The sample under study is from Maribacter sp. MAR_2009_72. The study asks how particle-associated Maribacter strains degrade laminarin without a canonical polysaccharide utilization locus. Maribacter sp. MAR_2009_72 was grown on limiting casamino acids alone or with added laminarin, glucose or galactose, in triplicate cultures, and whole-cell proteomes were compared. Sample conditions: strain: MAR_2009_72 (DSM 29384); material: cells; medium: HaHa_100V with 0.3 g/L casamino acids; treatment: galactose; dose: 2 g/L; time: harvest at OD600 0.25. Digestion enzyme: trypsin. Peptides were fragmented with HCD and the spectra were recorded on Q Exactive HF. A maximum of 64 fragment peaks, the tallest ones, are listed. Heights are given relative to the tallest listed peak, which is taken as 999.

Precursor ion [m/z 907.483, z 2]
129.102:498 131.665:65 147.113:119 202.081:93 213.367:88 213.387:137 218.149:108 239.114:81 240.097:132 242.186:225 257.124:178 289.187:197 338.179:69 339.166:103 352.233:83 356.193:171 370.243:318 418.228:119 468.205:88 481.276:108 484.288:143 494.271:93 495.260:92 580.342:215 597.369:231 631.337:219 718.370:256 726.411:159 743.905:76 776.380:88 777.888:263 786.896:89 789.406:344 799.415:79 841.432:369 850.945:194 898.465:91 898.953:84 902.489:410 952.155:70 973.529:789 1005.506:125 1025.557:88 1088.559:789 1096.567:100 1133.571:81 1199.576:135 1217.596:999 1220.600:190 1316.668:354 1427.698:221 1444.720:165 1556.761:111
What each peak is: 147.11 y1; 218.15 y2; 289.19 y3; 418.23 y4; 631.34 y7; 718.37 y8; 789.41 y9; 902.49 y10; 973.53 y11; 1088.56 y12; 1217.60 y13; 1316.67 y14; 1444.72 y15; 786.90 y16++; 850.95 y17++; 242.19 b2; 370.24 b3; 597.37 b5; 726.41 b6; 841.43 b7; 1025.56 b9; 129.10 y1-H2O; 1199.58 y13-H2O; 1427.70 y15-NH3; 777.89 y16-H2O++; 352.23 b3-H2O; 481.28 b4-NH3; 580.34 b5-NH3; 202.08 int SGG; 257.12 int QQ; 356.19 int QQV; 484.29 int KQQV
Possible peptides:
1) LKQQVEDALASGGVEAAK (confident)
Mods: none
Theoretical neutral mass: 1812.9581 Da
Intensity explained: 81%
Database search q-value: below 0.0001
Residues whose order the peaks leave open: G12-V14